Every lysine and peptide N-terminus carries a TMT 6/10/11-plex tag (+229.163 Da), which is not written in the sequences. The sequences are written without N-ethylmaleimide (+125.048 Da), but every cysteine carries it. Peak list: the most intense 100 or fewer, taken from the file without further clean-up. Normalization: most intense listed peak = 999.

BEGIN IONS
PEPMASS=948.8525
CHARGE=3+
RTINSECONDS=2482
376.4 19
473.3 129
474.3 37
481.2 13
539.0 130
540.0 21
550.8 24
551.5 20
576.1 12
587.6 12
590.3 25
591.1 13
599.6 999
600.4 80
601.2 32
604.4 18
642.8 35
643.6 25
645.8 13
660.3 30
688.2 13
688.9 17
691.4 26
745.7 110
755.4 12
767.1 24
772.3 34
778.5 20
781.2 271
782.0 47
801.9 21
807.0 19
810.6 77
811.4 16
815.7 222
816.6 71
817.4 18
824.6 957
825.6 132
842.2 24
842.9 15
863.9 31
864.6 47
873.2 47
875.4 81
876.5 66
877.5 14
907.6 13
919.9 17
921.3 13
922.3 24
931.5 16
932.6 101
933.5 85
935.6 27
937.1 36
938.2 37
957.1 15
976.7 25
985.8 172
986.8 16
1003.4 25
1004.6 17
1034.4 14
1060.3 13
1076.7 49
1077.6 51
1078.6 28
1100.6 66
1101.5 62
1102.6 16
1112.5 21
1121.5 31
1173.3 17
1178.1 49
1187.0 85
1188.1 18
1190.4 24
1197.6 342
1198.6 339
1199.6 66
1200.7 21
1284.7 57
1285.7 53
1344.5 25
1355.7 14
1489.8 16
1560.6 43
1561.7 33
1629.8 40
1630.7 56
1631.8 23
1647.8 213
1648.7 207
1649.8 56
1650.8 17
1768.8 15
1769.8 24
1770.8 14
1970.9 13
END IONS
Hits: {"KNLFDNQGNASPPAGPSSMPK": "almost certain, 99%"}
Modifications: only the fixed ones; Elemental formula: C116[13C]12H205N30[15N]3O37S; Monoisotopic mass: 2843.5208 Da; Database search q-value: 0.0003; From protein: FYN-binding protein 1 (Fyb1, O35601); Protein positions: 36-56; Measured neutral mass: 2843.536 Da; Residues the ladder does not order: K1-D5, N6-N9, P16-S17, S18-M19, P20-K21
Peak identities:
mz,ion
473.3,y2 +PK
691.4,y4 +SM
875.4,y6 +PS
932.6,y7 +G
1003.4,y8 +A
1100.6,y9 +P
550.8,y9^2
1197.6,y10 +P
599.6,y10^2
1284.7,y11 +S
642.8,y11^2
1355.7,y12 +A
1768.8,y16
1076.7,b5
539.0,b5^2
745.7,b9^2
1560.6,b10 +A
781.2,b10^2
1647.8,b11 +S
824.6,b11^2
873.2,b12^2 +P
985.8,b15^2 +PAG
1077.6,b17^2 +PS
1187.0,b19^2 +SM
590.3,y10-18^2
1629.8,b11-18
815.7,b11-18^2
863.9,b12-18^2
474.3,y2 M+1
1285.7,y11 M+1
1561.7,b10 M+1
1648.7,b11 M+1

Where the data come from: The sample under study is from Mus musculus. Digestion protease: trypsin. The measurements used LTQ Orbitrap Velos as the mass spectrometer and CID for fragmentation. MS2 resolution: low (0.5 m/z tolerance).